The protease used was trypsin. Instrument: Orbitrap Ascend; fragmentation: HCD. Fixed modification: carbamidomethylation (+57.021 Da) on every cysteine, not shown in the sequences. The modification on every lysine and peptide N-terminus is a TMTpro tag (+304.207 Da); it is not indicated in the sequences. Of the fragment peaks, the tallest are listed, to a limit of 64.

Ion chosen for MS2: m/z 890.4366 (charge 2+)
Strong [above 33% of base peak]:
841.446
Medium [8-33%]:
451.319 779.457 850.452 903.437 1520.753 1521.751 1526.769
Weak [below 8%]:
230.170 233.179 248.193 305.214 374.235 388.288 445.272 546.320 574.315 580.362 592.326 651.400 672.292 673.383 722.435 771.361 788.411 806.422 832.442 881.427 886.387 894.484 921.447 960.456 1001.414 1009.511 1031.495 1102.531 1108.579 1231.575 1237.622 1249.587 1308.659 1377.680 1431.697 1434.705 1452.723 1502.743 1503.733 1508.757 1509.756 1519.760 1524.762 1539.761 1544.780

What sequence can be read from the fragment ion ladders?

A precursor at m/z 890.4366 with charge 2+ means a neutral mass of 1778.859 Da.

y series, C-terminal end first, starting from the mass of water plus a proton (19.018):
y1 451.319: +432.301 = K(+304.21)
y2 580.362: +129.043 = E
y3 651.400: +71.038 = A
y4 722.435: +71.035 = A
y5 779.457: +57.022 = G
y6 894.484: +115.027 = D
y7 1009.511: +115.027 = D
y8 1108.579: +99.068 = V
y9 1237.622: +129.043 = E
y10 1308.659: +71.037 = A
MH+ exceeds the last y ion by 471.21, corresponding to S(+79.97) with the terminal +304.21

The b ions, taken from the N-terminus, build up from a proton (1.007):
b(n) 672.292: +671.285 = an unread stretch
b(n) 771.361: +99.069 = V
b(n) 886.387: +115.026 = D
b(n) 1001.414: +115.027 = D

The assignment is S[+79.9663]AEVDDGAAEK, and calculation gives its mass as 1778.858 Da.

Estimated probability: 99%
Fragment matches: 305.214 = cleaved tag, 445.272 = b2-H3PO4+, 451.319 = y1+, 574.315 = b3-H3PO4+, 580.362 = y2+, 651.400 = y3+, 672.292 = b3+, 673.383 = b4-H3PO4+, 722.435 = y4+, 771.361 = b4+, 779.457 = y5+, 788.411 = b5-H3PO4+, 841.446 = precursor-H3PO4++, 881.427 = precursor-H2O++, 886.387 = b5+, 894.484 = y6+, 903.437 = b6-H3PO4+, 960.456 = b7-H3PO4+, 1001.414 = b6+, 1009.511 = y7+, 1031.495 = b8-H3PO4+, 1102.531 = b9-H3PO4+, 1108.579 = y8+, 1231.575 = b10-H3PO4+, 1237.622 = y9+, 1308.659 = y10+